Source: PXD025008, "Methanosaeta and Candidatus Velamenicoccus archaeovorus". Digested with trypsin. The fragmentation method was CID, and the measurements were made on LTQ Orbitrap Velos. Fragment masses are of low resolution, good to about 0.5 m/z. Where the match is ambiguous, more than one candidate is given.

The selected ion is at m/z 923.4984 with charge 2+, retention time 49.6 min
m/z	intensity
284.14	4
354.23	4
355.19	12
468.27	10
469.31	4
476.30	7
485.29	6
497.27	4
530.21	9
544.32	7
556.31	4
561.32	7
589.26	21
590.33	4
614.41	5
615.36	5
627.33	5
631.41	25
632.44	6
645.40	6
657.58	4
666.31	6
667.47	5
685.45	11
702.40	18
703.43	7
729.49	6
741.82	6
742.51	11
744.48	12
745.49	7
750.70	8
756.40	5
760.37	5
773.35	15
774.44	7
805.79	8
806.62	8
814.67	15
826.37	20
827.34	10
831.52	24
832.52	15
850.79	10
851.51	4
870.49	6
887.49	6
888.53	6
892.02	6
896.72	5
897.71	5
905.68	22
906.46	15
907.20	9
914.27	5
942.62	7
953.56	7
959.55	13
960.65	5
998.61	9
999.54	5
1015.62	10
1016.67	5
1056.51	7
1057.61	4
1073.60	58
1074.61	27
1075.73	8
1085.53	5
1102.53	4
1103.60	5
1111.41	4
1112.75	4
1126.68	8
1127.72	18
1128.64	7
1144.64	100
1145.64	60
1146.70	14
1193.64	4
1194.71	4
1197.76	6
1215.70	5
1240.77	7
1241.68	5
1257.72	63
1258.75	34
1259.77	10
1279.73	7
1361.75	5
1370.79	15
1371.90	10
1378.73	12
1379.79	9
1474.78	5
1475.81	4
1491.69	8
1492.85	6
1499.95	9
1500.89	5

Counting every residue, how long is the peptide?
16 residues long.

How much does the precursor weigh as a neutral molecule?
1844.982 Da, from (m/z − 1.00728) × 2.

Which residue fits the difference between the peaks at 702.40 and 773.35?
For a gap of 70.95, the match is alanine (A), with residue mass 71.04.

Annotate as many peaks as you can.
- y2+, 284.14
- y3+, 355.19
- y4+, 468.27
- y5+, 631.41
- y6+, 744.48
- y7+, 831.52
- y8+, 959.55
- y9+, 1073.60
- y10+, 1144.64
- y11+, 1257.72
- y12+, 1370.79
- y13+, 1499.95
- y13++, 750.70
- y14++, 814.67
- b4+, 476.30
- b5+, 589.26
- b6+, 702.40
- b7+, 773.35
- b8+, 887.49
- b9+, 1015.62
- b10+, 1102.53
- b11+, 1215.70
- b12+, 1378.73
- y5-NH3+, 614.41
- y8-NH3+, 942.62
- y9-NH3+, 1056.51
- y10-H2O+, 1126.68
- y11-NH3+, 1240.77
- b6-NH3+, 685.45
- b7-NH3+, 756.40
- b8-NH3+, 870.49
- b9-NH3+, 998.61
- b10-NH3+, 1085.53
- b12-NH3+, 1361.75
- b13-NH3+, 1474.78
- a5+, 561.32
- y4+ isotope, 469.31
- b5+ isotope, 590.33
- y5+ isotope, 632.44
- b6+ isotope, 703.43
- b7+ isotope, 774.44
- y7+ isotope, 832.52
- y8+ isotope, 960.65
- b9-NH3+ isotope, 999.54
- b9+ isotope, 1016.67
- y9-NH3+ isotope, 1057.61
- y9+ isotope, 1074.61
- y10+ isotope, 1145.64
- y11-NH3+ isotope, 1241.68
- y11+ isotope, 1258.75
- y12+ isotope, 1371.90
- b12+ isotope, 1379.79
- b13-NH3+ isotope, 1475.81
- y13+ isotope, 1500.89

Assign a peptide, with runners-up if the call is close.
FAQELIANQSLYIAHK 99%

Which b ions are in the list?
b4, b5, b6, b7, b8, b9, b10, b11 and b12.

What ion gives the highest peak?
m/z 1144.64 represents y10+, namely the last 10 residues (ANQSLYIAHK), charge 1+.

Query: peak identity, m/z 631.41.
The annotation at m/z 631.41 is y5+, which stands for the last 5 residues (YIAHK), charge 1+.